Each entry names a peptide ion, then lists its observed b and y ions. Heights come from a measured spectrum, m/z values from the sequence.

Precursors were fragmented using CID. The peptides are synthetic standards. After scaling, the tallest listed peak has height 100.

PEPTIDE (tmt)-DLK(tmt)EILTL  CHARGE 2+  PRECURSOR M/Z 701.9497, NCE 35
233.150 1 y2
345.197 14 b1
346.234 2 y3
458.281 14 b2
459.318 6 y4
472.794 52 b4++
473.313 49 y6++
529.337 77 b5++
529.855 56 y7++
585.879 100 b6++
588.360 2 y5
636.402 85 b7++
815.539 2 b3
944.582 5 b4
945.618 7 y6
1057.666 6 b5
1058.702 15 y7
1170.750 3 b6

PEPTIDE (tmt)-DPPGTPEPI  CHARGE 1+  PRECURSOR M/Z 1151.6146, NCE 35
345.197 3 b1
455.250 2 y4
596.324 2 b4
697.372 19 b5
710.372 3 y7
807.425 100 y8
923.467 22 b7
1020.520 2 b8

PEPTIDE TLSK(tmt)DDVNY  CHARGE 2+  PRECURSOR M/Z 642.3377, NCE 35
182.081 1 y1
215.139 5 b2
296.124 41 y2
302.171 2 b3
330.218 4 b4++
387.732 1 b5++
395.193 5 y3
445.245 15 b6++
491.756 3 y6++
494.779 16 b7++
510.219 2 y4
535.272 33 y7++
551.801 61 b8++
591.814 4 y8++
625.246 33 y5
659.429 9 b4
774.456 16 b5
889.483 19 b6
982.504 6 y6
988.551 100 b7
1069.536 18 y7
1102.594 1 b8

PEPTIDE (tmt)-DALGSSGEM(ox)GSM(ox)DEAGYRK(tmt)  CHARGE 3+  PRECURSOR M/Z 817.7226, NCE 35
412.253 29 y5++
476.774 100 y6++
529.318 14 b3
946.468 14 b8
961.925 14 y16++
1053.985 14 y18++